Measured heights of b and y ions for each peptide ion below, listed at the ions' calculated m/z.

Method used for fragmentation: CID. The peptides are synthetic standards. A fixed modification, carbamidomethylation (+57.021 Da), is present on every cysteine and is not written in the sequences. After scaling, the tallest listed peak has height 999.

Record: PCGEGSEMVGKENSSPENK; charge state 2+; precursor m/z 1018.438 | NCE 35
[315.112] 30 b_3
[390.198] 10 y_3
[444.155] 240 b_4
[487.251] 460 y_4
[501.176] 50 b_5
[516.751] 30 y_9++
[545.262] 20 y_10++
[574.283] 130 y_5
[588.208] 50 b_6
[661.315] 120 y_6
[688.284] 10 b_13++
[717.251] 180 b_7
[724.838] 10 y_13++
[775.358] 270 y_7
[796.865] 50 y_15++
[848.291] 220 b_8
[861.386] 30 y_16++
[888.364] 140 b_17++
[889.897] 450 y_17++
[904.401] 350 y_8
[945.386] 350 b_18++
[947.360] 440 b_9
[969.912] 230 y_18++
[1004.381] 60 b_10
[1032.496] 100 y_9
[1089.517] 999 y_10
[1132.476] 210 b_11
[1188.585] 350 y_11
[1261.519] 160 b_12
[1319.626] 300 y_12
[1375.562] 130 b_13
[1448.669] 80 y_13
[1462.594] 120 b_14
[1535.701] 50 y_14
[1549.626] 350 b_15
[1592.722] 190 y_15
[1721.765] 30 y_16
[1775.721] 70 b_17
[1778.786] 80 y_17

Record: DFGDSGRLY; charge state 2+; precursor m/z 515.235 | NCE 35
[182.081] 40 y_1
[263.103] 130 b_2
[295.165] 30 y_2
[320.124] 30 b_3
[424.698] 20 b_8++
[435.151] 90 b_4
[457.722] 30 y_8++
[508.288] 999 y_4
[522.183] 20 b_5
[595.320] 140 y_5
[710.347] 60 y_6
[735.306] 30 b_7
[767.368] 390 y_7
[848.390] 90 b_8

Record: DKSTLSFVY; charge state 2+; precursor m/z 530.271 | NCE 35
[182.081] 400 y_1
[244.129] 40 b_2
[281.150] 140 y_2
[331.161] 10 b_3
[390.200] 20 b_7++
[428.218] 120 y_3
[432.209] 40 b_4
[439.735] 480 b_8++
[515.250] 230 y_4
[545.293] 250 b_5
[628.334] 40 y_5
[632.325] 140 b_6
[729.382] 20 y_6
[779.393] 290 b_7
[816.414] 80 y_7
[878.462] 999 b_8

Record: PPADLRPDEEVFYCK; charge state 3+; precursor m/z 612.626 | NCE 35
[195.113] 20 b_2
[266.150] 10 b_3
[307.143] 60 y_2
[309.141] 10 y_4++
[325.685] 30 b_6++
[374.211] 20 b_7++
[381.177] 300 b_4
[423.197] 20 y_6++
[431.725] 170 b_8++
[470.207] 70 y_3
[494.261] 20 b_5
[496.246] 60 b_9++
[545.232] 50 y_8++
[560.767] 130 b_10++
[593.758] 60 y_9++
[617.275] 30 y_4
[650.362] 30 b_6
[671.808] 50 y_10++
[683.836] 200 b_12++
[716.344] 60 y_5
[728.350] 939 y_11++
[747.415] 30 b_7
[765.367] 120 b_13++
[785.864] 80 y_12++
[821.383] 240 y_13++
[845.386] 110 y_6
[862.442] 40 b_8
[869.909] 999 y_14++
[974.429] 110 y_7
[1186.509] 30 y_9
[1219.595] 10 b_11
[1366.664] 10 b_12

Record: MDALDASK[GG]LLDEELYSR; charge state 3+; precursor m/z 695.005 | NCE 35
[247.075] 140 b_2
[262.151] 100 y_2
[318.112] 250 b_3
[425.214] 420 y_3
[431.196] 80 b_4
[456.209] 20 y_7++
[473.719] 20 b_8++
[512.751] 50 y_8++
[530.261] 50 b_9++
[538.298] 300 y_4
[546.223] 120 b_5
[569.293] 90 y_9++
[586.803] 40 b_10++
[617.260] 120 b_6
[644.316] 100 b_11++
[667.341] 250 y_5
[704.292] 50 b_7
[708.837] 30 b_12++
[733.878] 230 y_11++
[769.396] 330 y_12++
[773.359] 150 b_13++
[796.384] 200 y_6
[826.910] 999 y_13++
[829.901] 130 b_14++
[883.452] 270 y_14++
[911.411] 609 y_7
[918.971] 609 y_15++
[946.430] 80 b_8
[976.484] 829 y_16++
[1024.495] 150 y_8
[1059.514] 100 b_9
[1137.579] 40 y_9
[1172.598] 40 b_10
[1287.625] 10 b_11

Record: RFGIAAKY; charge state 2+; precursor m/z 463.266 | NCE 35
[182.081] 120 y_1
[310.176] 100 y_2
[311.682] 20 y_6++
[372.729] 40 b_7++
[452.250] 20 y_4
[474.282] 70 b_4
[545.319] 230 b_5
[616.357] 999 b_6
[744.452] 240 b_7

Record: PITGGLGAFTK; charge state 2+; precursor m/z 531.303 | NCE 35
[211.144] 160 b_2
[248.160] 10 y_2
[312.192] 60 b_3
[369.213] 20 b_4
[395.229] 20 y_3
[426.235] 20 b_5
[466.266] 20 y_4
[523.287] 300 y_5
[539.319] 20 b_6
[596.340] 10 b_7
[636.372] 30 y_6
[667.377] 30 b_8
[693.393] 70 y_7
[750.414] 190 y_8
[814.446] 20 b_9
[851.462] 999 y_9
[915.493] 20 b_10
[964.546] 60 y_10

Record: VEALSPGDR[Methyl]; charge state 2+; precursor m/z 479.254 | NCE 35
[189.135] 70 y_1
[229.118] 480 b_2
[229.622] 20 y_4++
[300.155] 320 b_3
[361.183] 10 y_3
[365.198] 40 y_7++
[413.239] 410 b_4
[429.719] 40 y_8++
[458.236] 659 y_4
[500.271] 210 b_5
[545.268] 919 y_5
[658.352] 300 y_6
[729.389] 999 y_7
[769.373] 50 b_8
[858.432] 20 y_8

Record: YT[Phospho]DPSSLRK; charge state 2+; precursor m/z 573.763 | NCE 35
[303.214] 30 y_2
[344.211] 310 y_6++
[345.085] 190 b_2
[401.725] 260 y_7++
[416.298] 50 y_3
[460.112] 380 b_3
[492.232] 90 y_8++
[500.710] 30 b_8++
[503.330] 60 y_4
[557.164] 170 b_4
[590.362] 10 y_5
[644.196] 30 b_5
[687.415] 999 y_6
[731.228] 30 b_6
[802.442] 140 y_7
[844.312] 10 b_7
[1000.414] 80 b_8